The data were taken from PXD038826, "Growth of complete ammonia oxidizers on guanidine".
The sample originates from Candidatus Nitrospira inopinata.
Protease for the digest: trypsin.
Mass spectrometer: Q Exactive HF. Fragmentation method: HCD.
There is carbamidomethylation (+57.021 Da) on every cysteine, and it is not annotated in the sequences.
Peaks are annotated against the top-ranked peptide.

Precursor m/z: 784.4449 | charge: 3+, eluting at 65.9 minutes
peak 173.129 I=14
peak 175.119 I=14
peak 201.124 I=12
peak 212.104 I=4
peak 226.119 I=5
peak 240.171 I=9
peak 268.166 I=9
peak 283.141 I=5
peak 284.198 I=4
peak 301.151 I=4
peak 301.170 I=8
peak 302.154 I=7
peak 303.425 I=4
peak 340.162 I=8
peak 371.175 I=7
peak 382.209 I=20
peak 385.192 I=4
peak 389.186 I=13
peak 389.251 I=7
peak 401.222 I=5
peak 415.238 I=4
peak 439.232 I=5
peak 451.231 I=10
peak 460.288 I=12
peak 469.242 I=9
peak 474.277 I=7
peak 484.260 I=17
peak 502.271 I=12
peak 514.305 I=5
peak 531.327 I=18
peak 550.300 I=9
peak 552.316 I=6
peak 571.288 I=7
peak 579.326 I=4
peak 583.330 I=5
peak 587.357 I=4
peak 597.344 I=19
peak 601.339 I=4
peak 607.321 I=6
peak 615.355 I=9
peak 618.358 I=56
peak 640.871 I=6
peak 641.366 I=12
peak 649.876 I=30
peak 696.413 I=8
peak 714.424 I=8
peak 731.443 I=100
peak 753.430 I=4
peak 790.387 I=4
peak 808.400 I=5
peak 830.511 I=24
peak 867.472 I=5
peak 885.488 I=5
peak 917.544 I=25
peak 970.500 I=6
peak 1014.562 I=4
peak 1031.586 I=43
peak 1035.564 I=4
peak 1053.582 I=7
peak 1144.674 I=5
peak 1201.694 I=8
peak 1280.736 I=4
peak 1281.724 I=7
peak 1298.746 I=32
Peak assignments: 175.119 (y1), 389.251 (y3), 460.288 (y4), 531.327 (y5), 618.358 (y6), 731.443 (y7), 830.511 (y8), 917.544 (y9), 1031.586 (y10), 1144.674 (y11), 1201.694 (y12), 1298.746 (y13), 649.876 (y13++), 201.124 (b2), 389.186 (b4), 502.271 (b5), 615.355 (b6), 714.424 (b7), 885.488 (b10), 1053.582 (b12), 514.305 (y5-NH3), 301.170 (y6-NH3++), 1014.562 (y10-NH3), 1280.736 (y13-H2O), 1281.724 (y13-NH3), 640.871 (y13-H2O++), 641.366 (y13-NH3++), 371.175 (b4-H2O), 484.260 (b5-H2O), 597.344 (b6-H2O), 696.413 (b7-H2O), 753.430 (b8-H2O), 867.472 (b10-H2O), 1035.564 (b12-H2O), 173.129 (a2), 474.277 (a5), 587.357 (a6), 212.104 (internal GGP), 226.119 (internal GPA), 268.166 (internal PGI), 283.141 (internal GGPA), 284.198 (internal GIL), 301.151 (internal NSV), 302.154 (internal MGI), 382.209 (internal PGIN), 401.222 (internal VMGI), 415.238 (internal MGIL), 469.242 (internal PGINS), 550.300 (internal PAPGIN)
Sequence: TVMGILVGGGPAPGINSVISAATIR
Chance of being right: 0.99
Competing matches: nothing close
Elemental formula: C103H179N29O31S
Monoisotopic mass: 2350.3043 Da
Explained intensity: 88%
Bond coverage: 18 of 24
Organism: Candidatus Nitrospira